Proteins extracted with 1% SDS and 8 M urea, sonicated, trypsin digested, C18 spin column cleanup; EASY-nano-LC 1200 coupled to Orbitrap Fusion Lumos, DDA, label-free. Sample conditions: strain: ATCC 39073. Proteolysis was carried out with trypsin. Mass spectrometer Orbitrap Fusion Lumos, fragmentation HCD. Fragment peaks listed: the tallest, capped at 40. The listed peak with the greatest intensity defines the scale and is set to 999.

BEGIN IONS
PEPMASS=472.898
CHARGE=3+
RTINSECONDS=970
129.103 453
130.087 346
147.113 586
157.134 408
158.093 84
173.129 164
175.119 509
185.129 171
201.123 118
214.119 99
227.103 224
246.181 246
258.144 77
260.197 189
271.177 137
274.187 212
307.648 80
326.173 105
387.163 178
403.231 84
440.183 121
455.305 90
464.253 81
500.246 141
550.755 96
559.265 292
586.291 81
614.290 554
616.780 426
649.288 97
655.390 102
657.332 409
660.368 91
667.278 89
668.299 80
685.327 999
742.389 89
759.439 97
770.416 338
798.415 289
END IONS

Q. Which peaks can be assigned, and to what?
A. {"a2": 157.134, "y1-NH3": 158.093, "y1": 175.119, "b2": 185.129, "y2": 274.187, "y3": 403.231, "y4-H2O": 500.246, "y9-NH3^2": 550.755, "y9^2": 559.265, "y10^2": 616.780}

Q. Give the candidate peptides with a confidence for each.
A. ALDQGEREDEVR
Confidence: almost certain
Next best: none